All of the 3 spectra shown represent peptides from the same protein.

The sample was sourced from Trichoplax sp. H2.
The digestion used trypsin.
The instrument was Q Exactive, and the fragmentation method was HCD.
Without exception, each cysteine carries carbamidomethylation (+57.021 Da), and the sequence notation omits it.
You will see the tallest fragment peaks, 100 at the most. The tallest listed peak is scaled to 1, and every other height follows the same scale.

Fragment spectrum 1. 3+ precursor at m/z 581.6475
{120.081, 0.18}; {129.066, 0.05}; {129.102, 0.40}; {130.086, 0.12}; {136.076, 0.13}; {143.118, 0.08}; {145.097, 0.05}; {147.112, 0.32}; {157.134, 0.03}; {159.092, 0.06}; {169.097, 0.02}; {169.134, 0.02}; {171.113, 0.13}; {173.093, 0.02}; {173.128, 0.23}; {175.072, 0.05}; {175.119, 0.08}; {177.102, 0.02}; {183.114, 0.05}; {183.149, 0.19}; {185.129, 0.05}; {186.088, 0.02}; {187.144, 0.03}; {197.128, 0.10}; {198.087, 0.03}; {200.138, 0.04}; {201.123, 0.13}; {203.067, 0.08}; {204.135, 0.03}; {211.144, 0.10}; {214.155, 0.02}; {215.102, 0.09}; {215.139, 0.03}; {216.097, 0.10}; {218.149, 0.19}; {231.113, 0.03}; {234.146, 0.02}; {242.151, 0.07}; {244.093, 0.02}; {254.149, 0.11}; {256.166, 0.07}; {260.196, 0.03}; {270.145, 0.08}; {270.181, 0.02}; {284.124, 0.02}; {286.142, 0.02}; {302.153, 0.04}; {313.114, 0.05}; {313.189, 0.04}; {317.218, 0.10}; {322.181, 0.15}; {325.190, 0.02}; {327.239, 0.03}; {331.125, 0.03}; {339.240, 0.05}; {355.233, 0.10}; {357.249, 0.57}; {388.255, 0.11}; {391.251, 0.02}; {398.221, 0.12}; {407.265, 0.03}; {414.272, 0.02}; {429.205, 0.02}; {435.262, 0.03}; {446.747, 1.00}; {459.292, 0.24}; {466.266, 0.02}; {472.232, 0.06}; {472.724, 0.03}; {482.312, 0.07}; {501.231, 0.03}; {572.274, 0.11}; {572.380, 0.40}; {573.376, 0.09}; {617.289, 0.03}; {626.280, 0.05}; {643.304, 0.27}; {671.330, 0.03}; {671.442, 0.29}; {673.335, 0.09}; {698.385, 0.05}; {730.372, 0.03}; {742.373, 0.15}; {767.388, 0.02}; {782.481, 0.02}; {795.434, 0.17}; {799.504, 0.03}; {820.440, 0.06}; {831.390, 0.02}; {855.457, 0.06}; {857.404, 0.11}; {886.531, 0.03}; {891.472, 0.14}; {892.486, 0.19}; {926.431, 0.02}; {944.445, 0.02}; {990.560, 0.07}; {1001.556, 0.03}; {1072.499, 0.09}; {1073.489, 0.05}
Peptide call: KEDQAAVDSQVIAAVAK
Chance of being right: 0.99
What each peak is: 129.102 y1-H2O, 130.086 y1-NH3, 147.112 y1, 200.138 y2-H2O, 201.123 y2-NH3, 218.149 y2, 242.151 internal AAV, 256.166 internal IAA, 286.142 internal AVD, 313.114 internal DSQ-H2O, 313.189 internal AAVA, 317.218 y3, 331.125 internal DSQ, 355.233 internal VIAA, 388.255 y4, 429.205 b8++, 435.262 y9-NH3++, 459.292 y5, 472.724 b9++, 501.231 b4, 572.274 b5, 572.380 y6, 626.280 b6-NH3, 643.304 b6, 671.442 y7, 742.373 b7, 782.481 y8-NH3, 799.504 y8, 857.404 b8, 886.531 y9, 926.431 b9-H2O, 944.445 b9, 1001.556 y10, 1072.499 b10

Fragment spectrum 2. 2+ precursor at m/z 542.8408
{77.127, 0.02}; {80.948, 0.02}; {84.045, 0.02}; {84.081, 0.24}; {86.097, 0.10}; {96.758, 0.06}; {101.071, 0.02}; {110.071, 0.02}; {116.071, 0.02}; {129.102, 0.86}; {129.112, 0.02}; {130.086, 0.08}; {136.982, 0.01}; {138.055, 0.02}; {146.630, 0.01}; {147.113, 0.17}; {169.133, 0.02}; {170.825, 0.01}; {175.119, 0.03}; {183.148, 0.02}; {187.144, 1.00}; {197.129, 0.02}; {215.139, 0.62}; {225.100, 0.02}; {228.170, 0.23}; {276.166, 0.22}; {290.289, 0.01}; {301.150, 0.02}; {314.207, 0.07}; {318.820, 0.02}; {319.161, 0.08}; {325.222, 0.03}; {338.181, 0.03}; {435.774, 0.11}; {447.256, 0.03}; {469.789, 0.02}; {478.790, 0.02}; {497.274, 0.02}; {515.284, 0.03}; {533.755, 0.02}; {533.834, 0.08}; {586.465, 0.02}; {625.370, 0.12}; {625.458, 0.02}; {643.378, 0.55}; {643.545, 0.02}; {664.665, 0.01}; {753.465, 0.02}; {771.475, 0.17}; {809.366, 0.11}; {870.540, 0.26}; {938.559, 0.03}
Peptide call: TIVKPVKGDK
Chance of being right: 0.99
What each peak is: 84.081 imm(K-NH3), 86.097 imm(L/I), 129.102 y1-H2O, 130.086 y1-NH3, 147.113 y1, 187.144 a2, 197.129 b2-H2O, 215.139 b2, 228.170 internal VK, 301.150 y3-H2O, 314.207 b3, 319.161 y3, 325.222 internal VKP, 435.774 y8++, 447.256 y4, 469.789 b9++, 497.274 internal PVKGD, 533.834 p-H2O++, 625.370 y6-H2O, 643.378 y6, 753.465 y7-H2O, 771.475 y7, 870.540 y8, 938.559 b9

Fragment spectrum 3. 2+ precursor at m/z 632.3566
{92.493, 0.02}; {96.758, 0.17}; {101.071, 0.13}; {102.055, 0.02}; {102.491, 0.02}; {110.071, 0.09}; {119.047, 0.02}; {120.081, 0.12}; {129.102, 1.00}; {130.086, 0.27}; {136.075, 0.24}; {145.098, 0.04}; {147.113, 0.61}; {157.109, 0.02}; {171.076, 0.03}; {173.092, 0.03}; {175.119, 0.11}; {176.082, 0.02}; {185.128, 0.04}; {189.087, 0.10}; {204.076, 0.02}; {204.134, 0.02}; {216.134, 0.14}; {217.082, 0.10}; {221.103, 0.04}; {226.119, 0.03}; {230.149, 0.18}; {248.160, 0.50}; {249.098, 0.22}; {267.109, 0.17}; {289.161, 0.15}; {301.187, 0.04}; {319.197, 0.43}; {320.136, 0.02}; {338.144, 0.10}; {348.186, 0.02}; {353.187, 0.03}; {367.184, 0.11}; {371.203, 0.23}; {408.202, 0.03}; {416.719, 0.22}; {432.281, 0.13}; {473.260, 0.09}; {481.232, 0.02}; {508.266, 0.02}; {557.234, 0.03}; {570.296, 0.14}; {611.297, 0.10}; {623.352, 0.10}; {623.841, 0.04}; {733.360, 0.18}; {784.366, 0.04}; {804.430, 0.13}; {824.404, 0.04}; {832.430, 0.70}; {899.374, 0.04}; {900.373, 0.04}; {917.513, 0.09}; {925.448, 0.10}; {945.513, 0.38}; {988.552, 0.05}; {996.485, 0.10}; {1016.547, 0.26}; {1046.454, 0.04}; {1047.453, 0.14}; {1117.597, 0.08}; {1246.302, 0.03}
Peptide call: RVDQAYVIATK
Chance of being right: 0.99
What each peak is: 101.071 imm(Q), 129.102 y1-H2O, 130.086 y1-NH3, 136.075 imm(Y), 145.098 internal AT-CO, 147.113 y1, 173.092 internal AT, 185.128 internal IA, 230.149 y2-H2O, 248.160 y2, 301.187 y3-H2O, 319.197 y3, 367.184 b6++, 371.203 b3, 408.202 b7-NH3++, 416.719 b7++, 432.281 y4, 473.260 b8++, 570.296 b5, 623.352 p-H2O++, 623.841 p-NH3++, 733.360 b6, 804.430 a7, 832.430 b7, 917.513 a8, 945.513 b8, 988.552 a9, 1016.547 b9, 1117.597 b10

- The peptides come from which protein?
  Large ribosomal subunit protein eL6 (TRIADDRAFT_37142, B3RMU2, Trichoplax adhaerens).

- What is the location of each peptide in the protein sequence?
  TIVKPVKGDK (48-57), RVDQAYVIATK (141-151), KEDQAAVDSQVIAAVAK (198-214).

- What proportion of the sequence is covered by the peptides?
  Coverage = 38/239 residues = 16%.